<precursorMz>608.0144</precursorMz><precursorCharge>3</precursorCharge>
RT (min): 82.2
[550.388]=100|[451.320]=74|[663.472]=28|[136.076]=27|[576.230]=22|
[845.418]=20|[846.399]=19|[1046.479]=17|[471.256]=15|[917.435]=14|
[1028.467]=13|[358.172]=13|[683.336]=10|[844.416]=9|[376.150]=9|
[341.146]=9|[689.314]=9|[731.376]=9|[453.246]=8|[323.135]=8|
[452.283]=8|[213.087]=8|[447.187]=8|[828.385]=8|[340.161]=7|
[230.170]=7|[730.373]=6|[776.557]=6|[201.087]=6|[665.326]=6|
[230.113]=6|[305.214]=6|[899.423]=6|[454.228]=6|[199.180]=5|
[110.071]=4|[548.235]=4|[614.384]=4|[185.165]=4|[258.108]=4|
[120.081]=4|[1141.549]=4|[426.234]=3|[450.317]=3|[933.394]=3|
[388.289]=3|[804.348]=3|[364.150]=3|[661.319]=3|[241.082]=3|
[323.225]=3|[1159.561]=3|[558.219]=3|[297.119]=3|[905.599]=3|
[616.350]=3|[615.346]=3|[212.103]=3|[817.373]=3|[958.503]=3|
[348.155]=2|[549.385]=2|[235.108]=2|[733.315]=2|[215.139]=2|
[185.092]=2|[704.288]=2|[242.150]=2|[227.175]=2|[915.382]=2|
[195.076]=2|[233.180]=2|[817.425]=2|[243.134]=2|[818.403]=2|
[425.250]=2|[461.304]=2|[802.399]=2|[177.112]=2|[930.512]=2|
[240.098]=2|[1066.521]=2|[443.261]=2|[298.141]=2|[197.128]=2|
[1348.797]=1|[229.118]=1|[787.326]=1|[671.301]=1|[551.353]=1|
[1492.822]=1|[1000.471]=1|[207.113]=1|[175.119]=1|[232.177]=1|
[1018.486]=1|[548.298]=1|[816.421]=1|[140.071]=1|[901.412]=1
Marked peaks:
- y1 +K(tmtpro), 451.320
- y2 +V, 550.388
- y3 +I, 663.472
- y4 +L, 776.557
- y5 +E, 905.599
- b2 +QT, 230.113
- b3 +Q, 358.172
- b4 +I, 471.256
- b6 +PD, 683.336
- b7 +Y, 846.399
- b8 +A, 917.435
- b9 +E, 1046.479
- b10 +L, 1159.561
- b2-H2O, 212.103
- b2-NH3, 213.087
- b3-H2O, 340.161
- b3-NH3, 341.146
- b4-H2O, 453.246
- b4-NH3, 454.228
- b6-H2O, 665.326
- b7-H2O, 828.385
- b8-H2O, 899.423
- b9-H2O, 1028.467
- b10-H2O, 1141.549
- a4, 443.261
- a7, 818.403
- a9, 1018.486
- internal-LI-CO, 199.180
- internal-AE, 201.087
- internal-YA-CO, 207.113
- internal-EL-CO, 215.139
- internal-LI, 227.175
- internal-YA, 235.108
- internal-QI, 242.150
- internal-EL, 243.134
- internal-YAE, 364.150
- internal-PDY, 376.150
- internal-PDYA, 447.187
- internal-PDYAE, 576.230
- internal-PDYAEL, 689.314
- Imm-Y, 136.076
- cleaved tag, 305.214
Suggested sequence: QTQIPDYAELIVK(tmtpro) [99%]
PTMs: a TMTpro tag on K13
Monoisotopic mass: 1821.0209 Da
Precursor mass error: +0.3 ppm
Share of listed intensity explained: 73%
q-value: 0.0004
Protein match: Neurofibromin (Nf1, P97526)
Neutral mass: 1821.021 Da
Residues whose order the peaks leave open: Q1-T2, P5-D6

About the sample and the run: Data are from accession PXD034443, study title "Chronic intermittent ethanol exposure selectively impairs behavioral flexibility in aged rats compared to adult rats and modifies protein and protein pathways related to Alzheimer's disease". The analysed material came from Rattus norvegicus. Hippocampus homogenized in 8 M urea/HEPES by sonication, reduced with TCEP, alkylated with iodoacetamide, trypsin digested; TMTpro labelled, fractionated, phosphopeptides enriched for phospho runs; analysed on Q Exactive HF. Protein cleavage by trypsin. Acquisition instrument: Q Exactive HF.